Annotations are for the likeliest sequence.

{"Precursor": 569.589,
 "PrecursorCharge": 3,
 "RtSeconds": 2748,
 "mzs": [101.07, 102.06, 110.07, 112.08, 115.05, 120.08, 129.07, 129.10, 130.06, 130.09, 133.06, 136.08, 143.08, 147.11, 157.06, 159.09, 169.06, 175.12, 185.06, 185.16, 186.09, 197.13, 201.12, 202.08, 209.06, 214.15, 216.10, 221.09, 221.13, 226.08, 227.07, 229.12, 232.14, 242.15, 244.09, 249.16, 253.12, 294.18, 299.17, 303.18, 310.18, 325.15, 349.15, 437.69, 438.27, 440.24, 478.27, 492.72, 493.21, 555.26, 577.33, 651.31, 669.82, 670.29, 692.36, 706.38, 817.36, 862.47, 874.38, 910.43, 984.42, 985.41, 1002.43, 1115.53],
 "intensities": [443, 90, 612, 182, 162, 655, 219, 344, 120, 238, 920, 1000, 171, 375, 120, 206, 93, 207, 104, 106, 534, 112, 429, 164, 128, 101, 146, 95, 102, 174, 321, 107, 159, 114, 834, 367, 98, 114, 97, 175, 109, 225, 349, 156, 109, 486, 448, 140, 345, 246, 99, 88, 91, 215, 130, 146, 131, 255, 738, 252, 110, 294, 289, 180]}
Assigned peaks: immonium Q = 101.07; immonium H = 110.07; immonium F = 120.08; AG internal = 129.07; immonium Y = 136.08; y1+ = 175.12; GQ internal = 186.09; QI-CO internal = 214.15; a2+ = 216.10; YG internal = 221.09; b2-H2O+ = 226.08; b2-NH3+ = 227.07; y2+ = 232.14; QI internal = 242.15; b2+ = 244.09; GQI internal = 299.17; y3+ = 303.18; QYG internal = 349.15; y8++ = 437.69; y4+ = 440.24; y9-H2O++ = 492.72; y9-NH3++ = 493.21; y5+ = 555.26; y6+ = 670.29; y7+ = 817.36; y8+ = 874.38; y9-NH3+ = 985.41; y9+ = 1002.43; y10+ = 1115.53
Call: DQYGQIQGFDDHAGR
How sure: very high
Formula: C72H103N23O26 | Bonds covered: 11 of 14 | Source protein: FI23980p1 (Gpkow, Q9VES0)

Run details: The sample is from Drosophila melanogaster. The peptides come from proteins digested with trypsin. MS2 spectra: HCD, acquired on Q Exactive.